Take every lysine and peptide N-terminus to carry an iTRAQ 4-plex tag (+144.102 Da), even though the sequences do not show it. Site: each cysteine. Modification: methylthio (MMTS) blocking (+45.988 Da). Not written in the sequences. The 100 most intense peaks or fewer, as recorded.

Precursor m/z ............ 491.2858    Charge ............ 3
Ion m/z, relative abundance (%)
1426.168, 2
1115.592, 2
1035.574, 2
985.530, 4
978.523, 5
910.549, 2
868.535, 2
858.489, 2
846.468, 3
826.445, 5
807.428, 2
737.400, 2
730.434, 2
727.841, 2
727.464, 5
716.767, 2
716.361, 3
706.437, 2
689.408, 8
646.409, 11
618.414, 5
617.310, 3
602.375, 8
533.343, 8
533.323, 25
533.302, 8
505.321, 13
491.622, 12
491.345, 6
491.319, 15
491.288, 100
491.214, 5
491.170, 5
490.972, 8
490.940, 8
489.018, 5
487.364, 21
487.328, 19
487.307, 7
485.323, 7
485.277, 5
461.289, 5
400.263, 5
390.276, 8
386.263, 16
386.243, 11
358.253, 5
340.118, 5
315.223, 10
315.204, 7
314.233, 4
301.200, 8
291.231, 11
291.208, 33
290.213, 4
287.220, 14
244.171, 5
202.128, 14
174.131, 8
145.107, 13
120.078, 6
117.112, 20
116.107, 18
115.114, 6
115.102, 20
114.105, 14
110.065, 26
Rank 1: GLAFLHSDPVK
Probability: 0.99
Modifications: only the fixed ones
Chemical formula: C63[13C]6H110N16[15N]2O17
Theoretical neutral mass: 1470.8438 Da
Mass error: -5.6 ppm
Matched intensity: 51%
Cleavages seen: 7 of 10
Peak assignments: y2 +VK = 390.28, y3 +P = 487.33, y3²⁺ = 244.17, y4 +D = 602.38, y5 +S = 689.41, y6 +H = 826.45, b1 +G = 202.13, b4 +LAF = 533.32, b5 +L = 646.41, b8 +HSD = 985.53, a2 = 287.22, a3 = 358.25, a5 = 618.41, precursor-H2O³⁺ = 485.28, precursor³⁺ = 491.29, F immonium = 120.08, reporter = 114.11, reporter = 115.10, reporter = 115.11, reporter = 116.11, reporter = 117.11, precursor³⁺ M+1 = 491.62

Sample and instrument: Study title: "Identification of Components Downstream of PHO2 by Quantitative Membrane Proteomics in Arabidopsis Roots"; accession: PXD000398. Sample origin: Arabidopsis thaliana. Sample details: material: root; fraction: SCX fraction 48. Proteins were subjected to digestion with trypsin. Instrument | TripleTOF 5600.